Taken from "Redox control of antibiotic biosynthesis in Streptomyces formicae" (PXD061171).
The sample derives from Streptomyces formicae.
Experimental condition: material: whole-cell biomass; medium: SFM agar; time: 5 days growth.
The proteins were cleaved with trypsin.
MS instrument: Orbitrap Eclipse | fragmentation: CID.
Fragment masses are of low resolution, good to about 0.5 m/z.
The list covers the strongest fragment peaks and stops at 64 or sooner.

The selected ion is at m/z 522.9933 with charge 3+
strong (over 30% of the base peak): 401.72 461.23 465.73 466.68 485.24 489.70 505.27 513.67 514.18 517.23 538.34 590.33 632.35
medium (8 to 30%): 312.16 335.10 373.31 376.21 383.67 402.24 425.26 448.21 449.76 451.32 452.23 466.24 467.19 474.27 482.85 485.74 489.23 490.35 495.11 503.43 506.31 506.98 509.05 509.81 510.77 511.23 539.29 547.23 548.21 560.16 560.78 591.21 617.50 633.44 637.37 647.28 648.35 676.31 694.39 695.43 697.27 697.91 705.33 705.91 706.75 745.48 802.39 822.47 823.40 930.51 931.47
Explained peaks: 312.16 y2 +HR, 425.26 y3 +L, 538.34 y4 +L, 637.37 y5 +V, 694.39 y6 +G, 822.47 y8 +GA, 503.43 b2 +[TMTpro]-VV, 632.35 b3 +E, 745.48 b4 +L, 802.39 b5 +G, 930.51 b7 +AG, 465.73 b7(2+), 485.24 b2-H2O, 376.21 a1, 517.23 prec-H2O(3+), 633.44 b3 isotope
ID: [TMTpro]-VVELGAGVLLHR (prob. 99%)
Molecular formula: C65[13C]7H124N18[15N]2O18; Calculated mass: 1565.9578 Da; Mass error: +0.2 ppm; Explained intensity: 25%; Backbone bonds with an ion: 9 of 11; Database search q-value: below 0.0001